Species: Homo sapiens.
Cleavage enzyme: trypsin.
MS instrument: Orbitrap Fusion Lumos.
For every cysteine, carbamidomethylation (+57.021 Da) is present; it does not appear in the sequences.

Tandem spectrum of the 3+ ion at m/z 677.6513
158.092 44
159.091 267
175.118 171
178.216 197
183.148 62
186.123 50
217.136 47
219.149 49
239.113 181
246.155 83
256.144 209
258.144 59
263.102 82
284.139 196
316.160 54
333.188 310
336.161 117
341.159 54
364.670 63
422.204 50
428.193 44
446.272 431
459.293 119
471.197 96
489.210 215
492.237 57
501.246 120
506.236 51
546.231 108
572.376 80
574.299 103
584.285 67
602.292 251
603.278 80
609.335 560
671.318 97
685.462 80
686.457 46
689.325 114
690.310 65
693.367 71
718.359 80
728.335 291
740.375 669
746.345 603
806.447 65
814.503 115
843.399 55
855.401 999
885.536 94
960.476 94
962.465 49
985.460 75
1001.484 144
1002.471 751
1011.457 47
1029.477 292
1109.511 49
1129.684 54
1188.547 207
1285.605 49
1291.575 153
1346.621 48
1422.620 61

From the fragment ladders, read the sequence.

Given a precursor m/z of 677.6513 and a charge of 3+, the neutral mass equals 2029.932 Da.

We read the y series from the C-terminus, starting from water plus a proton (19.018):
y1 175.118: +156.100 = R
y2 246.155: +71.037 = A
y3 333.188: +87.033 = S
y4 446.272: +113.084 = L/I
y5 609.335: +163.063 = Y
y6 740.375: +131.040 = M
y7 855.401: +115.026 = D
y8 1002.471: +147.070 = F
y9 1188.547: +186.076 = W
y10 1285.605: +97.058 = P
Step from the last y ion to MH+: 745.33 = a gap, left open

We read the b series from the N-terminus, starting from a proton (1.007):
b2 239.113: +238.106 = a gap consistent with H + T
b4 489.210: +250.097 = a gap consistent with S + Y
b5 602.292: +113.082 = L/I
b6 689.325: +87.033 = S
b7 746.345: +57.020 = G
b8 843.399: +97.054 = P
b9 1029.477: +186.078 = W
b11 1291.575: +262.098 = a gap consistent with D + F, or M + M
b12 1422.620: +131.045 = M

These singly charged ions give only part of the sequence: <238.106><250.097>LSGPWFDMYLSAR. Any L could be I.

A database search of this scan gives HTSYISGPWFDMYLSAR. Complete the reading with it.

238.106: HT, 238.107 by calculation
250.097: SY, 250.095 by calculation
The peptide's calculated mass is 2029.936 Da.

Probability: 0.99
Interpreted peaks: y1 (175.118), y2 (246.155), y3 (333.188), y4 (446.272), y5 (609.335), y6 (740.375), y7 (855.401), y8 (1002.471), y9 (1188.547), y10 (1285.605), b2 (239.113), b4 (489.210), b5 (602.292), b6 (689.325), b7 (746.345), b8 (843.399), b8++ (422.204), b9 (1029.477), b11 (1291.575), b12 (1422.620), y1-NH3 (158.092), y3-NH3 (316.160), b4-H2O (471.197), b5-H2O (584.285), b6-H2O (671.318), b6-H2O++ (336.161), b7-H2O (728.335), b7-H2O++ (364.670), b9-H2O (1011.457), b9-H2O++ (506.236), a5 (574.299), a9 (1001.484), internal-PW-CO (256.144), internal-ISG (258.144), internal-FD (263.102), internal-PW (284.139), internal-GPW (341.159), internal-SGPW (428.193), internal-PWFD (546.231), imm(W) (159.091)